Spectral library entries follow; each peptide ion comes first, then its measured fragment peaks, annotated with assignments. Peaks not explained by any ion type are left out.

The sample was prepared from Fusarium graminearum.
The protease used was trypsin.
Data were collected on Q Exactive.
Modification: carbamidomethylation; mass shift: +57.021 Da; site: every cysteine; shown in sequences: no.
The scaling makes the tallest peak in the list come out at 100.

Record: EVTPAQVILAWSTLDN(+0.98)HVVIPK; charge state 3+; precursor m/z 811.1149
'201.12': 79 "a2"
'211.11': 17 "b2-H2O"
'226.16': 17 "y2-H2O"
'228.13': 10 "internal-QV"
'229.12': 37 "b2"
'244.17': 100 "y2"
'297.16': 81 "internal-PAQ"
'312.16': 31 "b3-H2O"
'357.25': 25 "y3"
'396.23': 56 "internal-PAQV"
'456.32': 10 "y4"
'509.31': 36 "internal-PAQVI"
'555.39': 10 "y5"
'622.40': 24 "internal-PAQVIL"
'692.45': 35 "y6"
'807.47': 24 "y7"
'922.50': 33 "y8"
'1035.60': 12 "y9"
'1136.63': 16 "y10"
'1223.67': 35 "y11"
'1409.75': 23 "y12"
'1480.79': 24 "y13"
'1593.86': 15 "y14"
Conf.: 98%